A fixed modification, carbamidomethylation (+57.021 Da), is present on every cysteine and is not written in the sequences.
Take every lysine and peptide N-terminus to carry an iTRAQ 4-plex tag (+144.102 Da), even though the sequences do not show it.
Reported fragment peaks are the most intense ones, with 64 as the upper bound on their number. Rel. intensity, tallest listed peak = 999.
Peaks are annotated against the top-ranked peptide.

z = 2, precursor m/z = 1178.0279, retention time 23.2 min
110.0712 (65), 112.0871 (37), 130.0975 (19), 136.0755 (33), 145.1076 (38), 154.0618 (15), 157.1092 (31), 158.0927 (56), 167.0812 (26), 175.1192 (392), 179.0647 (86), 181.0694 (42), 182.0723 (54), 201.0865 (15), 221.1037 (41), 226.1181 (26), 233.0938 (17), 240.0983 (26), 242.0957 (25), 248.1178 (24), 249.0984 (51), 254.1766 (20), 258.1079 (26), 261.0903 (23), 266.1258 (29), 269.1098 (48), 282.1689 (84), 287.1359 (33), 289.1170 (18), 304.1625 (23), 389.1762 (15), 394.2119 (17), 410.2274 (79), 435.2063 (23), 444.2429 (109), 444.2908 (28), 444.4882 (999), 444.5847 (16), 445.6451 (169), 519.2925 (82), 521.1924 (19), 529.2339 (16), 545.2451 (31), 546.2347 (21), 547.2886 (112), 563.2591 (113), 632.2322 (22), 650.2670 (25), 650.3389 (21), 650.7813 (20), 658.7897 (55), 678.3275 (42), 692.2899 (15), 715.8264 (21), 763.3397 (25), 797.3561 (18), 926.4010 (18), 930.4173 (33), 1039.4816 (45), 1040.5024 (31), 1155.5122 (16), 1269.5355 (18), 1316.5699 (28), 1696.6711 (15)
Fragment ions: y1 (175.12); y2 (304.16); y3 (435.21); y4 (563.26); y6 (763.34); y7 (926.40); y8 (1039.48); y10 (1269.54); b1 (282.17); b2 (410.23); b3 (547.29); b4 (678.33); b6 (930.42); b9 (1316.57); b9++ (658.79); y1-H2O (157.11); y1-NH3 (158.09); y2-NH3 (287.14); y4-H2O (545.25); y4-NH3 (546.23); b9-NH3++ (650.27); a1 (254.18); a3 (519.29); int HMHD (521.19); Imm-H (110.07); Imm-R-NH3 (112.09); Imm-Y (136.08)
ID: HQHMHDRDDLYAEQMER
Conf.: 99%
PTMs: only the fixed ones | Elemental formula: C94[13C]3H147N32[15N]O32S2 | Calculated monoisotopic mass: 2354.0402 Da | Error: +0.4 ppm | Cleavages seen: 13 of 16 | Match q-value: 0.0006 | Source protein: FACT complex subunit SPT16 (SUPT16H, Q9Y5B9) | Residues: 754-770 | Species: Homo sapiens | Stretches of unproven order: H5-D6, A12-E13

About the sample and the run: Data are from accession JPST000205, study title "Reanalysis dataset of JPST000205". Species of origin: Homo sapiens. The digesting enzyme was trypsin. Measured on LTQ Orbitrap Velos.